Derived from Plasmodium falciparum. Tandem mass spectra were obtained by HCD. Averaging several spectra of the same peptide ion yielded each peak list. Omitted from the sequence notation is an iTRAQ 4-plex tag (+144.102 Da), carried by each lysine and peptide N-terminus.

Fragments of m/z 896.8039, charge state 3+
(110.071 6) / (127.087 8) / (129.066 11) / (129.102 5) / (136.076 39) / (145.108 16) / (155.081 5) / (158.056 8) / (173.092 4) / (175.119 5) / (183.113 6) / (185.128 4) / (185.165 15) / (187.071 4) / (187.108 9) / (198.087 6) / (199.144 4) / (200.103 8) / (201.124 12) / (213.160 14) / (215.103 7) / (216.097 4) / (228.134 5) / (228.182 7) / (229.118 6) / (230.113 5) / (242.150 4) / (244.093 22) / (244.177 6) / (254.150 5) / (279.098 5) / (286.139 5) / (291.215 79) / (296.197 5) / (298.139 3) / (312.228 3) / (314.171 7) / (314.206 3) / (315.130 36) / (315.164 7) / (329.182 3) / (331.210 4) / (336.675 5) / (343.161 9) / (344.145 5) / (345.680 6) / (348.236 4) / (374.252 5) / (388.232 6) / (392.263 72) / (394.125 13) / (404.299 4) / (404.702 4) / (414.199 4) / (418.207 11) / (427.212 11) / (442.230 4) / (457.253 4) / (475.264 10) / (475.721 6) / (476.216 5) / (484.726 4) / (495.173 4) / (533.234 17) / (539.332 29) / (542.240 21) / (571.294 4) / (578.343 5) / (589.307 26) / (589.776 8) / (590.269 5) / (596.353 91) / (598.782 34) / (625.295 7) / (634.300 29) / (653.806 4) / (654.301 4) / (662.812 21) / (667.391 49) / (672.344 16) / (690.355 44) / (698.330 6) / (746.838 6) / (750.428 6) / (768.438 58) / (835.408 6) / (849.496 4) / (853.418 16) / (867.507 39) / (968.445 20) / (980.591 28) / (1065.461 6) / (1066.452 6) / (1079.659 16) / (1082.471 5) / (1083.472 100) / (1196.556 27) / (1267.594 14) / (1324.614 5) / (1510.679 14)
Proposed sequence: VSGSNTYDDLAGADVVIVTAGFTK
Chance of being right: 0.99
Theoretical neutral mass: 2687.3898 Da; Share of listed intensity explained: 79%; Bonds covered: 22 of 23; Residues the ladder does not order: A13-D14
What each peak is:
internal-AG: 129.07
Imm-Y: 136.08
intact tag: 145.11
internal-TA-H2O: 155.08
internal-TA: 173.09
internal-VT-H2O: 183.11
internal-LA: 185.13
internal-VI-CO: 185.17
internal-AD: 187.07
internal-DV-CO: 187.11
internal-NT-H2O: 198.09
internal-VV: 199.14
internal-AGA: 200.10
internal-VT: 201.12
internal-VI: 213.16
internal-DV: 215.10
internal-NT: 216.10
internal-DL: 229.12
internal-TAG: 230.11
internal-LAG: 242.15
internal-GAD: 244.09
b1: 244.18
internal-YD: 279.10
internal-ADV: 286.14
y1: 291.22
internal-IVT-H2O: 296.20
internal-VVI: 312.23
internal-DVV: 314.17
internal-IVT: 314.21
internal-AGAD: 315.13
internal-VTAG: 329.18
b2: 331.21
internal-GADV: 343.16
internal-DDL: 344.15
y2-H2O: 374.25
b3: 388.23
y2: 392.26
internal-YDD: 394.13
b4-H2O: 457.25
b4: 475.26
internal-TYDD: 495.17
y3: 539.33
b5-H2O: 571.29
y4-H2O: 578.34
b5: 589.31
y4: 596.35
y5: 667.39
b6-H2O: 672.34
b6: 690.36
y6-H2O: 750.43
y6: 768.44
b7-H2O: 835.41
y7-H2O: 849.50
b7: 853.42
y7: 867.51
b8: 968.45
y8: 980.59
b9-H2O: 1065.46
b9-NH3: 1066.45
y9: 1079.66
b9: 1083.47
b10: 1196.56
b11: 1267.59
b12: 1324.61
b14: 1510.68